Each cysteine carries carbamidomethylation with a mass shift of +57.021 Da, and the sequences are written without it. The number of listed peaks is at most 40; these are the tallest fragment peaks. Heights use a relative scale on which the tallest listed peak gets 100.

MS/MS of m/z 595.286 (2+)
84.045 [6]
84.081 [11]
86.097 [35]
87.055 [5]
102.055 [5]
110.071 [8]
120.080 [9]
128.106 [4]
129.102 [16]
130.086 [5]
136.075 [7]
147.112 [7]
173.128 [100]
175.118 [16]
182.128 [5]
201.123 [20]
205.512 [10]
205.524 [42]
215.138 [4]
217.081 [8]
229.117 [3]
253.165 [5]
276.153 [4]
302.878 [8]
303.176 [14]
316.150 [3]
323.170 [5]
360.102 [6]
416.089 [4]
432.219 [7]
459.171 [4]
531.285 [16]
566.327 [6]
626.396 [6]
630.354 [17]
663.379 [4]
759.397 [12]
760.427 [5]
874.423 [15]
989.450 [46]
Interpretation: SIDDEVVEQR
Reliability: 99%
Not ruled out: nothing close
Elemental formula: C48H80N14O21; Monoisotopic mass: 1188.5622 Da; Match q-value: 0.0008; Protein match: 5'-AMP-activated protein kinase catalytic subunit alpha-2 (Prkaa2, Q8BRK8); Residues: 471-480; Protein's organism: Mus musculus
Peak assignments: {"y1+ +R": 175.118, "y2+ +Q": 303.176, "y3+ +E": 432.219, "y4+ +V": 531.285, "y5+ +V": 630.354, "y6+ +E": 759.397, "y7+ +D": 874.423, "y8+ +D": 989.450, "b2+ +SI": 201.123, "b3+ +D": 316.150, "a2+": 173.128, "int ID": 229.117, "int DDE": 360.102, "int DDEV": 459.171, "E-H2O immonium": 84.045, "L/I immonium": 86.097, "E immonium": 102.055}

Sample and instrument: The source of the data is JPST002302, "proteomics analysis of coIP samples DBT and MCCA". Sample organism: Mus musculus. Experimental condition: treatment: anti-DBT antibody pull-down. Cleaved with trypsin. The peptide ions were fragmented by HCD; the mass spectrometer was Q Exactive.